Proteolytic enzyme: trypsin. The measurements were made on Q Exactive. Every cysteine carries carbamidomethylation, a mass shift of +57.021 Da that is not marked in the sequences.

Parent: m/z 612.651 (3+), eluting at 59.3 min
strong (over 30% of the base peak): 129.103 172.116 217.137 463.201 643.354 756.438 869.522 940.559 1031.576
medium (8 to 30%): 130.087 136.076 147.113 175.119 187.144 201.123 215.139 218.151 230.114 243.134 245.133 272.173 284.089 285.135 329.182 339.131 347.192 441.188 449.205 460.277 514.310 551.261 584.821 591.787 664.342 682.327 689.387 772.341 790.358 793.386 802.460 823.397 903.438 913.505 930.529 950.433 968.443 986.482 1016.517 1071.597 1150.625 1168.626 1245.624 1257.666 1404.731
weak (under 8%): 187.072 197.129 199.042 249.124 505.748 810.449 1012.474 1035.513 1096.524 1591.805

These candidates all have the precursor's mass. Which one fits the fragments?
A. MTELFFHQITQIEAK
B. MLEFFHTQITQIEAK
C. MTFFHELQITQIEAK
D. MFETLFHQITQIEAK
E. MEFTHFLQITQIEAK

Pick B, MLEFFHTQITQIEAK.

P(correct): 99%
Fragment assignments: 217.137 is a(2), 1031.576 is y(9), 129.103 is y(1)-H2O, 218.151 is y(2), 1150.625 is y(10)-H2O, 1168.626 is y(10), 689.387 is y(6), 147.113 is y(1), 329.182 is y(3)-H2O, 930.529 is y(8), 245.133 is b(2), 460.277 is y(4), 802.460 is y(7), 130.087 is y(1)-NH3, 584.821 is y(10)(2+), 347.192 is y(3), 201.123 is y(2)-NH3, 913.505 is y(8)-NH3, 1591.805 is y(13)
Likely co-fragmented peptide: EGDMFGEMALLENKPR, charge 3, m/z 612.96; its peaks: 175.119 is y(1), 187.072 is b(2), 272.173 is y(2), 514.310 is y(4), 643.354 is y(5), 756.438 is y(6), 869.522 is y(7), 940.559 is y(8), 1071.597 is y(9), 1257.666 is y(11), 1404.731 is y(12)